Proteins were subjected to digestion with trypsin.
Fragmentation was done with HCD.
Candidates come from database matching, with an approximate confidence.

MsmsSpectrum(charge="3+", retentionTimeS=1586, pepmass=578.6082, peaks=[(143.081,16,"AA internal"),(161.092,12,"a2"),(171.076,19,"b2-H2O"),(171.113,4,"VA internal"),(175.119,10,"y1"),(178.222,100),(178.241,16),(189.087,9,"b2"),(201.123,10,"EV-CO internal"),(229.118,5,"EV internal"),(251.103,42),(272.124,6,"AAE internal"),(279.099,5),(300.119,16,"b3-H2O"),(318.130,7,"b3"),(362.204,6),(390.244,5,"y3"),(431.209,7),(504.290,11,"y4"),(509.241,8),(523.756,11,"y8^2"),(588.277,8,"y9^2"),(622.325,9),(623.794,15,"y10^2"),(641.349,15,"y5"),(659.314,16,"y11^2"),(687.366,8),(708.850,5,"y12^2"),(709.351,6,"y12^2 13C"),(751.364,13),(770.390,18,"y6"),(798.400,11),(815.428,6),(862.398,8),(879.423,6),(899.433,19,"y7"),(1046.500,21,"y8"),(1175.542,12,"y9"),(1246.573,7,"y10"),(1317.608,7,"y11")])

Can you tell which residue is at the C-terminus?
Arginine (R).

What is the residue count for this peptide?
Number of residues: 15.

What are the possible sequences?
STEVAAEFEEHNSKR (0.99)
Another precursor seems to contribute: DYQELM(ox)NTK (2+), giving b2 279.10, y3 362.20, y4 509.24, y5 622.33, y6 751.36, y7 879.42